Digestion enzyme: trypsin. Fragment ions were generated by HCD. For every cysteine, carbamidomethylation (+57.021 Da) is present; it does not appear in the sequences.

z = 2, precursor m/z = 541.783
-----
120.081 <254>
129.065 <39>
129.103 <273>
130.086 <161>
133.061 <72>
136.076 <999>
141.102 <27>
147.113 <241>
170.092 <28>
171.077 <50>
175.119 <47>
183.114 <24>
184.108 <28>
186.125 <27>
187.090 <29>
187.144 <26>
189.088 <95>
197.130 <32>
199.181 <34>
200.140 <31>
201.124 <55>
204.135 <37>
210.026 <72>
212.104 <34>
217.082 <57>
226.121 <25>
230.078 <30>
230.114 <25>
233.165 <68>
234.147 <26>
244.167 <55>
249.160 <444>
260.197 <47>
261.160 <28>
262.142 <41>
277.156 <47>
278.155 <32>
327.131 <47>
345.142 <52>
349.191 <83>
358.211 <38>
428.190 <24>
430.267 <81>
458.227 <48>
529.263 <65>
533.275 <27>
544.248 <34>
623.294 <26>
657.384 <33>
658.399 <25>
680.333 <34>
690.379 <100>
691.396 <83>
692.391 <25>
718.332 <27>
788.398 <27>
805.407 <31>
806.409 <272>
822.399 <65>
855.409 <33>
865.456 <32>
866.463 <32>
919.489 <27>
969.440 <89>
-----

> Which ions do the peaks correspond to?
147.11 y1, 278.16 y2, 349.19 y3, 806.41 y7, 919.49 y8, 277.16 b2, 805.41 b7, 129.10 y1-H2O, 130.09 y1-NH3, 249.16 a2, 533.28 precursor-NH3²⁺, 189.09 internal DT-CO, 212.10 internal TQ-H2O, 217.08 internal DT, 230.11 internal TQ, 327.13 internal DTQ-H2O, 345.14 internal DTQ, 458.23 internal IDTQ, 136.08 Y immonium

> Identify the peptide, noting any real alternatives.
YIDTQIAMK
Est. probability: 0.99
Lower-ranked matches: none

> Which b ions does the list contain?
b2 and b7.